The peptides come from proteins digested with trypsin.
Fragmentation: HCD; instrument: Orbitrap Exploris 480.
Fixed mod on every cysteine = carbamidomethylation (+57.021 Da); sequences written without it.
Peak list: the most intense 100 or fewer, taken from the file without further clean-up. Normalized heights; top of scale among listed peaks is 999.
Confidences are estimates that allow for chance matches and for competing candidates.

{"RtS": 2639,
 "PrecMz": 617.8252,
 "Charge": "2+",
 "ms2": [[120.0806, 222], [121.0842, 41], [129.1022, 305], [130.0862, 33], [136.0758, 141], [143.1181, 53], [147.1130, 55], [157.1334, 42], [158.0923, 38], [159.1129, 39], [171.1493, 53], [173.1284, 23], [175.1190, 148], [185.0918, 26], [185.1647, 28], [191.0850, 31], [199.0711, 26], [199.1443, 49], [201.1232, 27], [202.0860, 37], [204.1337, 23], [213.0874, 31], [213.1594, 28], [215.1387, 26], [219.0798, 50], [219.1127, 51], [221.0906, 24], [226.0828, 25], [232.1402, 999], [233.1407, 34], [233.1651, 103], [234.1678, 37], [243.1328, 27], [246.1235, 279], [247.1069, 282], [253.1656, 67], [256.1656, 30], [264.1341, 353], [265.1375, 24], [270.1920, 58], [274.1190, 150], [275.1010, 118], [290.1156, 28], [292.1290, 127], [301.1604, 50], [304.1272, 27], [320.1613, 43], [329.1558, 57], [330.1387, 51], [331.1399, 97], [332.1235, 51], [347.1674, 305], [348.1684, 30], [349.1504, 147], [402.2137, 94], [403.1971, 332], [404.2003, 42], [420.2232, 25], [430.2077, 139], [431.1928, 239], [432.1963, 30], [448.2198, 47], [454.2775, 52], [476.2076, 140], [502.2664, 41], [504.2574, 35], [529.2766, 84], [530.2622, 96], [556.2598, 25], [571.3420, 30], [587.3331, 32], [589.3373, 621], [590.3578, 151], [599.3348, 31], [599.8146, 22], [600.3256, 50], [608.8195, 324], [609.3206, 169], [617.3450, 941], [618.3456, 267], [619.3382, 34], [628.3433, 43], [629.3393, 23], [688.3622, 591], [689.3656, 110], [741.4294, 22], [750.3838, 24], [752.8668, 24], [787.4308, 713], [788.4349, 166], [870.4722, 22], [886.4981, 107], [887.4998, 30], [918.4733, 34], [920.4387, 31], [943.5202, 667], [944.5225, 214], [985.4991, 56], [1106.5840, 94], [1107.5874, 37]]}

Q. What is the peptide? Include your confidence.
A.
- QYGVVVIEN[Deamidated]GR (near certain)

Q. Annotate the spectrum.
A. imm(Y) (136.0758), y1-NH3 (158.0923), int. VV-CO (171.1493), y1 (175.1190), int. VI-CO (185.1647), int. VV (199.1443), int. VI (213.1594), int. IE-CO (215.1387), int. YG (221.0906), y2 (232.1402), y2 isotope (233.1407), int. IE (243.1328), int. GVV (256.1656), a2 (264.1341), a2 isotope (265.1375), b2-H2O (274.1190), b2-NH3 (275.1010), b2 (292.1290), int. YGV (320.1613), y3-H2O (329.1558), y3-NH3 (330.1387), b3-H2O (331.1399), b3-NH3 (332.1235), y3 (347.1674), y3 isotope (348.1684), b3 (349.1504), a4 (420.2232), b4-H2O (430.2077), b4-NH3 (431.1928), b4-NH3 isotope (432.1963), b4 (448.2198), y4 (476.2076), b5-H2O (529.2766), b5-NH3 (530.2622), p-H2O^2 (608.8195), p-H2O^2 isotope (609.3206), b6-H2O (628.3433), y6 (688.3622), y6 isotope (689.3656), b7-H2O (741.4294), y7 (787.4308), y7 isotope (788.4349), b8-H2O (870.4722), y8 (886.4981), y8 isotope (887.4998), y9 (943.5202), y9 isotope (944.5225), b9-H2O (985.4991), y10 (1106.5840), y10 isotope (1107.5874)